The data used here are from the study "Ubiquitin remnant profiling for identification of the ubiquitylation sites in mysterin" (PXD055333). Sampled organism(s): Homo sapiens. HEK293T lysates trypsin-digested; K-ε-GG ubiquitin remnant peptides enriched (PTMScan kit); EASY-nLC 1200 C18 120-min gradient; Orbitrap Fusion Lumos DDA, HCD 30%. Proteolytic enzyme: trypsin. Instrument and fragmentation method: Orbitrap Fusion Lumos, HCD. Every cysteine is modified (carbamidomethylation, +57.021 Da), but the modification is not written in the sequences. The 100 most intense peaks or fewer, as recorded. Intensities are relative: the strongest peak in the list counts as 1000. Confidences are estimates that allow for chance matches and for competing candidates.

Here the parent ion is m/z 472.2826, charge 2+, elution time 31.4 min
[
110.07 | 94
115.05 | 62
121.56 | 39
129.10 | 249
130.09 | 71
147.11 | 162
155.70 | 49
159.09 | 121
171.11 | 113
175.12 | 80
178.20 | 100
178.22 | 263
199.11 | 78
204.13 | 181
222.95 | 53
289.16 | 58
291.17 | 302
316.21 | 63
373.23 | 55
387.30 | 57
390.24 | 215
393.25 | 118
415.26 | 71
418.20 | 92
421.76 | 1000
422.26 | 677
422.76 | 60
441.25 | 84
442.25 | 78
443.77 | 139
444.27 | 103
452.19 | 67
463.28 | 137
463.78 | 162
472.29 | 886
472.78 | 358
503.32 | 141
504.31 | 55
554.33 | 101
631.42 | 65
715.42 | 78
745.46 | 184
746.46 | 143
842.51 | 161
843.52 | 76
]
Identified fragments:
129.10	y_1-H2O
130.09	y_1-NH3
147.11	y_1
171.11	a_2
199.11	b_2
204.13	y_2
291.17	y_3
373.23	y_6 2+
390.24	y_4
421.76	y_7 2+
422.26	y_7 2+ M+1
422.76	y_7 2+ M+2
441.25	b_3
463.28	prec-H2O 2+
472.29	prec 2+
472.78	prec 2+ M+1
503.32	y_5
554.33	b_4
745.46	y_6
746.46	y_6 M+1
842.51	y_7
Peptide: TPK(gg)IVSGK
How sure: almost certain
Not ruled out: none close
Modified residues: a diglycine remnant of ubiquitin on K3; Molecular formula: C41H74N12O13; Calculated monoisotopic mass: 942.5498 Da; Bond coverage: 7 of 7; From protein: L-lactate dehydrogenase A chain (LDHA, P00338); Protein's organism: Homo sapiens; Observed mass: 942.551 Da; Order not shown by the fragments: none